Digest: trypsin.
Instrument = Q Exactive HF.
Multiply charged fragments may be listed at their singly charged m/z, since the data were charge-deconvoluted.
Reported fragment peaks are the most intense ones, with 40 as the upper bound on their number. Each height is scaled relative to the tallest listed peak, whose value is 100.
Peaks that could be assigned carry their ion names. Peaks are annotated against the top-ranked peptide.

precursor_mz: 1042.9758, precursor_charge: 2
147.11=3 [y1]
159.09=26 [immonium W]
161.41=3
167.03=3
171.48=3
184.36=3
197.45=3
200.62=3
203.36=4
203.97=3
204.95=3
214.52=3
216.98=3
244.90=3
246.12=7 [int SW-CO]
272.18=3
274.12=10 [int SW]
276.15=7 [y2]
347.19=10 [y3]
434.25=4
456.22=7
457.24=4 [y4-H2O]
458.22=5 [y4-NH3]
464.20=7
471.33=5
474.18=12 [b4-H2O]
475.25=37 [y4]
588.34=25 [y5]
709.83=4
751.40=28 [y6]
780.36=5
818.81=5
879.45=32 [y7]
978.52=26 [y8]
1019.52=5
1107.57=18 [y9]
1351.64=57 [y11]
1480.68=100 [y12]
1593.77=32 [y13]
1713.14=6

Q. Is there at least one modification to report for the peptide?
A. None to report.

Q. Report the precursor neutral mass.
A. The neutral mass is 2083.937 Da, from (m/z − 1.00728) × 2.

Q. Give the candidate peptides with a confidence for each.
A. MSSWLEDEEVQYIQAEK [very high, 99%]

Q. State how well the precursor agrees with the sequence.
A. Calculation gives m/z 1042.9777, hence an error of -1.8 ppm.

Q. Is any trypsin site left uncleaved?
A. Missed cleavages: none.

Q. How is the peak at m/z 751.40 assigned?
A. Peak at m/z 751.40, assigned y6: the last 6 residues (YIQAEK), charge 1+.

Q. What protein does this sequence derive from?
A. Antiviral innate immune response receptor RIG-I (Rigi, Q6Q899), residues 29 to 45.